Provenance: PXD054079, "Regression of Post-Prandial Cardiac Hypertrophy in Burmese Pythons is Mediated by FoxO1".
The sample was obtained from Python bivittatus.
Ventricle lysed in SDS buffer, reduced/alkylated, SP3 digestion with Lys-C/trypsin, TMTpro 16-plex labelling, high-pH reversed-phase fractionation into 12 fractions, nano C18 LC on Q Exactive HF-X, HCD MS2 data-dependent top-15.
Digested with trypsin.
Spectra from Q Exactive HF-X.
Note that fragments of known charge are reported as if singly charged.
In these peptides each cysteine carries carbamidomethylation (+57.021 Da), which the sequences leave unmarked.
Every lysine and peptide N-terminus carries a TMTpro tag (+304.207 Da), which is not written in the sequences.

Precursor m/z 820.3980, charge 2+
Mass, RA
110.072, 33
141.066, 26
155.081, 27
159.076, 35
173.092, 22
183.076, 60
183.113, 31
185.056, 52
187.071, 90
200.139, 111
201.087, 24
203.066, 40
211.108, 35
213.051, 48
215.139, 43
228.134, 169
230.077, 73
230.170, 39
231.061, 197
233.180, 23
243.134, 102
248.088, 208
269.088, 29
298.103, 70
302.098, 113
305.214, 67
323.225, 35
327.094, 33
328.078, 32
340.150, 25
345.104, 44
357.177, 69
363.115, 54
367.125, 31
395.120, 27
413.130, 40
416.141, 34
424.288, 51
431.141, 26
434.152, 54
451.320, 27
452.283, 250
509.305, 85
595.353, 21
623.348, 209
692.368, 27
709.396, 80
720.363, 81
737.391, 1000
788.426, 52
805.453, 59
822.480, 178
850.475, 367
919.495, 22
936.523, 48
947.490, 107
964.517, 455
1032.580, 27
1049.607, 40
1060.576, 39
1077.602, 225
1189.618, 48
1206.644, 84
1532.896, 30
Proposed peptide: FGNNINLEADDN
P(correct): 99%
PTMs: only the fixed ones | Calculated mass: 1638.7810 Da | Error: +0.3 ppm | Intensity explained: 84% | Bonds covered: 10 of 11 | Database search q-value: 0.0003 | Organism: Python bivittatus | Observed mass: 1638.781 Da | Order taken from the database: D11-N12
Assignments:
int(AD-CO): 159.076
int(EA-CO): 173.092
int(EA-H2O): 183.076
int(AD): 187.071
int(NI-CO): 200.139
int(EA): 201.087
int(LE-CO): 215.139
int(NI): 228.134
y_2-H2O: 230.077
y_2-NH3: 231.061
int(LE): 243.134
y_2: 248.088
int(ADD): 302.098
tag ion: 305.214
y_3-H2O: 345.104
int(NLE): 357.177
y_3: 363.115
y_4-H2O: 416.141
a_1: 424.288
int(EADD): 431.141
y_4: 434.152
b_1: 452.283
b_2: 509.305
a_3: 595.353
b_3: 623.348
a_4: 709.396
b_4-NH3: 720.363
b_4: 737.391
a_5: 822.480
b_5: 850.475
a_6: 936.523
b_6-NH3: 947.490
b_6: 964.517
a_7: 1049.607
b_7-NH3: 1060.576
b_7: 1077.602
b_8-NH3: 1189.618
b_8: 1206.644